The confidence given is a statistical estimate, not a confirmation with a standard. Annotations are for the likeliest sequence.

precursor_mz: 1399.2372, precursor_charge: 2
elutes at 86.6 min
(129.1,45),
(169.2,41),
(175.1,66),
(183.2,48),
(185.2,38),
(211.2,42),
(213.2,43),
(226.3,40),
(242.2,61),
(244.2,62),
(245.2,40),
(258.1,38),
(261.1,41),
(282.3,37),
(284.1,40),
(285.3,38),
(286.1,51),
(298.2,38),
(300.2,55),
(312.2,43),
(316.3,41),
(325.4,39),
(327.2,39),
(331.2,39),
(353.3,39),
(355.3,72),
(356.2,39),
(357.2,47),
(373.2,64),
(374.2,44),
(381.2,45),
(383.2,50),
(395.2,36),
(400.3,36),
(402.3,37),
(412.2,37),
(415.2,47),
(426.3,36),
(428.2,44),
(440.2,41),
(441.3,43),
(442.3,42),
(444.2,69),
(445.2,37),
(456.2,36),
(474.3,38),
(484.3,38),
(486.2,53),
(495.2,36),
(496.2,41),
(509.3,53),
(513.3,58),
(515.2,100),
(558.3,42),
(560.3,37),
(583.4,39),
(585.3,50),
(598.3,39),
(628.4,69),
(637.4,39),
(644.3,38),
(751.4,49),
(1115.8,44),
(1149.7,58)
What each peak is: y1+ (175.1); y4+ (474.3); y5+ (637.4); y6+ (751.4); y10+ (1149.7); b2+ (242.2); b3+ (355.3); b4+ (426.3); b6+ (598.3); a3+ (327.2)
Leading candidate: LQLADGSTALVTTVYDLTLANYGLER, probability 90%
Chemical formula: C124H201N31O42 | Calculated mass: 2796.4545 Da | Bonds covered: 9 of 25 | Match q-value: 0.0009 | Protein's organism: Escherichia coli | Precursor neutral mass: 2796.460 Da

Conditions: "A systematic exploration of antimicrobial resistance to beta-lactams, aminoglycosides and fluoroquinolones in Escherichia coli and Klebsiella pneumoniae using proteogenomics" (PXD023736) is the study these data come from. Origin (species): Escherichia coli. Recorded for this sample: material: cell pellet; medium: Mueller-Hinton II broth; time: overnight culture. Digestion protease: trypsin. Precursors were fragmented using HCD; instrument: Orbitrap Fusion Lumos. The fragment scans are low resolution (about ±0.5 m/z).